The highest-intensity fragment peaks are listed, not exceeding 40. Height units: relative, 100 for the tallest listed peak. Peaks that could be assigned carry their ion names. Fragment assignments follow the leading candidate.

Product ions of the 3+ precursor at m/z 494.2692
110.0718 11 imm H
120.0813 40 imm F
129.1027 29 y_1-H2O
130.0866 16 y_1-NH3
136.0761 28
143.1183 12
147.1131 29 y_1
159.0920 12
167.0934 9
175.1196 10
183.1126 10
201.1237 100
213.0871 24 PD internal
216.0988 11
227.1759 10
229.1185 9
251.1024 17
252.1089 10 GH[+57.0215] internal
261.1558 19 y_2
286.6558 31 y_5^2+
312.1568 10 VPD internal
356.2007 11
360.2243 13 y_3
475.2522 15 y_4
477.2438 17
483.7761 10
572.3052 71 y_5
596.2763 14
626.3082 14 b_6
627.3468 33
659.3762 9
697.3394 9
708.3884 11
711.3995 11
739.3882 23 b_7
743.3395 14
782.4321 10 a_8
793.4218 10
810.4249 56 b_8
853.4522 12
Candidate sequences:
- GFGH[+57.0215]IGIAVPDVNK	uncertain, 45%
- [+57.0215]-GFGHIGIAVPDVNK	outside chance, 25%
The site of the modification is ambiguous.

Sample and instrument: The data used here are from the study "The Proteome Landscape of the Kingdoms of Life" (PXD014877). The sample: organism: Gallus gallus; fraction: high-pH fraction 7. The protease here was trypsin. For these measurements the instrument was Q Exactive and fragmentation was done by HCD.